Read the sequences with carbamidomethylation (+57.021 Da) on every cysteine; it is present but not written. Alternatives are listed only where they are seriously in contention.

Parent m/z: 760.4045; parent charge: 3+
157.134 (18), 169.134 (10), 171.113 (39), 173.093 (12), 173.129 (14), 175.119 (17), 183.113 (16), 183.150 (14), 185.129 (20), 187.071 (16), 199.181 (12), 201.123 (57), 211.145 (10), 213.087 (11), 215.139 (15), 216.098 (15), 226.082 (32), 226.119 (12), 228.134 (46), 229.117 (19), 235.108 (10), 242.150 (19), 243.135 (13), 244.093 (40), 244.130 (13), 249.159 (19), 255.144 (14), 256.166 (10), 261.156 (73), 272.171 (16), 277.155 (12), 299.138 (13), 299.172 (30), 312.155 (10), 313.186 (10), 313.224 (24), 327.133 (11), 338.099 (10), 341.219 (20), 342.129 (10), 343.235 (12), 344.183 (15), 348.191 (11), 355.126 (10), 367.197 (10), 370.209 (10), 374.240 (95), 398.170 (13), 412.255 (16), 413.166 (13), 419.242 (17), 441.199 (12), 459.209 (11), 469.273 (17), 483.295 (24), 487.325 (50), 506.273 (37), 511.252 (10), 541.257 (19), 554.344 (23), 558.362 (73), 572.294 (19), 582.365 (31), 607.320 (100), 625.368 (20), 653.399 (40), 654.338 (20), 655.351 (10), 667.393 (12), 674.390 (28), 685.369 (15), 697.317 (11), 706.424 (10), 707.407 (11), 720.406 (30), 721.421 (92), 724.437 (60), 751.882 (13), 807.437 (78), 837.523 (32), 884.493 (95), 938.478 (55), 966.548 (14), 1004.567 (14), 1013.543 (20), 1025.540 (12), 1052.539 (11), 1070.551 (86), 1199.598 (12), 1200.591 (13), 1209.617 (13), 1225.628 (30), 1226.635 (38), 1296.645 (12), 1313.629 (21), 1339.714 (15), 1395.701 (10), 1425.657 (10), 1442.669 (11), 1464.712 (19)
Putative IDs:
1. AVGLQLAAIENEGEYYAILNK (high, 99%)
PTMs: none
Chemical formula: C103H163N25O33
Backbone bonds with an ion: 18 of 20
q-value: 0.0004
Protein match: C-type lectin domain-containing protein (PSYICH_LOCUS10545, A0A9P0GBZ3)
Residues: 55-75
Species: Psylliodes chrysocephalus
Fragment matches: 261.156 is y2; 374.240 is y3; 487.325 is y4; 558.362 is y5; 721.421 is y6; 884.493 is y7; 1013.543 is y8; 1070.551 is y9; 1199.598 is y10; 1313.629 is y11; 1442.669 is y12; 171.113 is b2; 228.134 is b3; 341.219 is b4; 469.273 is b5; 582.365 is b6; 653.399 is b7; 724.437 is b8; 837.523 is b9; 966.548 is b10; 1395.701 is b14; 244.130 is y2-NH3; 1052.539 is y9-H2O; 1425.657 is y12-NH3; 706.424 is b8-H2O; 707.407 is b8-NH3; 313.224 is a4; 157.134 is LA-CO internal; 185.129 is LA internal; 187.071 is EG internal; 215.139 is IE-CO internal; 216.098 is EN-CO internal; 226.082 is EN-H2O internal; 235.108 is YA internal; 242.150 is LQ internal; 243.135 is IE internal; 244.093 is EN internal; 256.166 is LAA internal; 299.138 is YY-CO internal; 299.172 is GLQ internal; 313.186 is QLA internal; 327.133 is YY internal; 348.191 is YAI internal; 398.170 is YYA internal; 412.255 is GLQL internal; 511.252 is YYAI internal

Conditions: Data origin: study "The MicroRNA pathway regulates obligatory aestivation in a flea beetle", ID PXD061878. organism=Psylliodes chrysocephalus. Experimental condition: material: whole body, adult females (pool of 4). Protease used: trypsin. Mass spectrometer: Q Exactive. Fragmentation method: HCD.